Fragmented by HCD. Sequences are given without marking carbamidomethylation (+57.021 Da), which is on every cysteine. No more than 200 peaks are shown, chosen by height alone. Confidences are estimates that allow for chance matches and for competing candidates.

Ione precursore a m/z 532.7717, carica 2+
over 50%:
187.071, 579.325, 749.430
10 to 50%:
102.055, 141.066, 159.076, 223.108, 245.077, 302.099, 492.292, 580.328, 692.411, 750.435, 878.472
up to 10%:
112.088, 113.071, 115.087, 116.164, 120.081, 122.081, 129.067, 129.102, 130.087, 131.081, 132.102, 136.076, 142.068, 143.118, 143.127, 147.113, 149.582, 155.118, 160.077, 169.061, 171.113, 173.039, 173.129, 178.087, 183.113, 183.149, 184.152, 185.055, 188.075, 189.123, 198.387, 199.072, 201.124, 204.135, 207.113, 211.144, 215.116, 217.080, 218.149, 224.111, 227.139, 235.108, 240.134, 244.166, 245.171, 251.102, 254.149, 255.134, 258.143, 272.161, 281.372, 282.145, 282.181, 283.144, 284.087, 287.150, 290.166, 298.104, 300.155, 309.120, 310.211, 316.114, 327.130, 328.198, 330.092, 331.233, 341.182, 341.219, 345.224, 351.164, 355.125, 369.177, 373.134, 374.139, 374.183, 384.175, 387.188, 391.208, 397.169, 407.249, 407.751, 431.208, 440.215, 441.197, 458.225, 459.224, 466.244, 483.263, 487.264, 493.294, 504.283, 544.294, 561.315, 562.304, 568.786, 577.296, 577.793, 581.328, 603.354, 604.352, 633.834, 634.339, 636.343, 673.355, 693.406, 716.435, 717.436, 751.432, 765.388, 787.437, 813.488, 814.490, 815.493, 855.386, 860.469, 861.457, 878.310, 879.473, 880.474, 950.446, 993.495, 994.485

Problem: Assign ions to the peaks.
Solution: 132.102 y1 +L, 189.123 y2 +G, 345.224 y3 +R, 492.292 y4 +F, 579.325 y5 +S, 290.166 y5^2, 692.411 y6 +I, 749.430 y7 +G, 878.472 y8 +E, 993.495 y9 +D, 187.071 b2 +AD, 316.114 b3 +E, 373.134 b4 +G, 171.113 y2-H2O, 328.198 y3-NH3, 561.315 y5-H2O, 860.469 y8-H2O, 169.061 b2-H2O, 298.104 b3-H2O, 355.125 b4-H2O, 159.076 a2, 173.129 internal IS-CO, 183.113 internal IS-H2O, 201.124 internal IS, 207.113 internal SF-CO, 217.080 internal DE-CO, 235.108 internal SF, 240.134 internal GIS-H2O, 245.077 internal DE, 258.143 internal GIS, 282.145 internal EGI-H2O, 284.087 internal DEG-H2O, 300.155 internal EGI, 302.099 internal DEG, 387.188 internal EGIS, 391.208 internal SFR, 102.055 immonium E, 112.088 immonium R-NH3, 120.081 immonium F, 188.075 b2+i, 374.139 b4+i, 493.294 y4+i, 580.328 y5+i, 581.328 y5+2i, 750.435 y7+i, 751.432 y7+2i, 879.473 y8+i, 880.474 y8+2i

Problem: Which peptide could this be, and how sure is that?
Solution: ADEGISFRGL
Probability correct: 99%

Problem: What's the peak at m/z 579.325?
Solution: The peak at m/z 579.325 is assigned to y5, which represents the last 5 residues (SFRGL), charge 1+.

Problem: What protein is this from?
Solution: Peroxiredoxin-1 (PRDX1, Q06830), residues 121 to 130.